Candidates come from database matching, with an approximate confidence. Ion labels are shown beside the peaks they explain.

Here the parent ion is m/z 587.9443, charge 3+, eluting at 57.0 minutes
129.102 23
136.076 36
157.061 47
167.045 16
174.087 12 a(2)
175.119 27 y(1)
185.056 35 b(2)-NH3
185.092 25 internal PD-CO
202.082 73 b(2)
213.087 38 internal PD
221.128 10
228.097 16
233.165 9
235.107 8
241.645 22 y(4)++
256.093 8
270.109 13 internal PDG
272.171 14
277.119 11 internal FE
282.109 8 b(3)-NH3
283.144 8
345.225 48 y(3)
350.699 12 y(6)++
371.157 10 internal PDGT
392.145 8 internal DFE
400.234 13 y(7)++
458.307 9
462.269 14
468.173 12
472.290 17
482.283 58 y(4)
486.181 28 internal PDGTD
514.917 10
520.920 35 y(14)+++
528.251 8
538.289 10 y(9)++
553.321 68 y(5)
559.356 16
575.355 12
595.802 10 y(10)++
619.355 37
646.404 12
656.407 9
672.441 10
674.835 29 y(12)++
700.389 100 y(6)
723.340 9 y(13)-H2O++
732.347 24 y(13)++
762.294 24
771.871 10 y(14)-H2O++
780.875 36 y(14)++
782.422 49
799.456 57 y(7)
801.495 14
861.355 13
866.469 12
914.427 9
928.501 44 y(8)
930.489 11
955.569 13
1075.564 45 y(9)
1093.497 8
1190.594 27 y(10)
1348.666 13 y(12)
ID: SNPDGTDFEVFAHGLR (confidence 99%)
Modified residues: none | Monoisotopic mass: 1760.8118 Da | Matched intensity: 65% | Cleavages seen: 12 of 15 | Neutral mass: 1760.811 Da

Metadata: Sample source (organism): Maribacter sp. MAR_2009_72. Recorded for this sample: strain: MAR_2009_72 (DSM 29384); material: cells; medium: HaHa_100V with 0.3 g/L casamino acids; treatment: galactose; dose: 2 g/L; time: harvest at OD600 0.25. Digestion was done with trypsin. Recorded with HCD fragmentation (instrument: Q Exactive HF).